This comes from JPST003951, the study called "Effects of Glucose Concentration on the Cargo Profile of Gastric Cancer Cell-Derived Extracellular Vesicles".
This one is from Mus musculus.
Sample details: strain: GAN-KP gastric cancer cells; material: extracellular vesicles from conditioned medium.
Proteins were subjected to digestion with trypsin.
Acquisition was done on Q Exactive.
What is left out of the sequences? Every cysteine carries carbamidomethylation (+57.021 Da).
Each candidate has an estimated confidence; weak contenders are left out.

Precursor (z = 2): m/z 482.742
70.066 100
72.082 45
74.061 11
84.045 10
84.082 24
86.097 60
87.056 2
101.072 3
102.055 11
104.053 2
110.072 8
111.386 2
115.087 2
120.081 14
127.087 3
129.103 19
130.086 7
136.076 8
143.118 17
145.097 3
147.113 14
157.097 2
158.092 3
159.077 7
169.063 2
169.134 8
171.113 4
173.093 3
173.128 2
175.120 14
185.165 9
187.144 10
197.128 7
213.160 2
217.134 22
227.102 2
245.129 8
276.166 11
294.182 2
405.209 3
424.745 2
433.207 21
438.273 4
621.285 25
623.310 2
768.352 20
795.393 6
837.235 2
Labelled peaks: 175.12 = y1 +R; 276.17 = y2 +T; 405.21 = y3 +E; 621.29 = y5 +SE; 768.35 = y6 +F; 433.21 = y7^2+ +P; 197.13 = b2 +VP; 158.09 = y1-NH3; 169.13 = a2; 217.13 = int. PF-CO; 245.13 = int. PF; 70.07 = immonium P; 72.08 = immonium V; 74.06 = immonium T; 84.05 = immonium E-H2O; 102.06 = immonium E; 120.08 = immonium F
Sequences that fit:
1. VPFSEETR - 99%
Molecular formula: C42H65N11O15; Monoisotopic mass: 963.4662 Da; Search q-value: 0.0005; Protein match: Phosphatidylinositol 4-kinase type 2-beta (Pi4k2b, Q8CBQ5); Order not shown by the fragments: S4-E5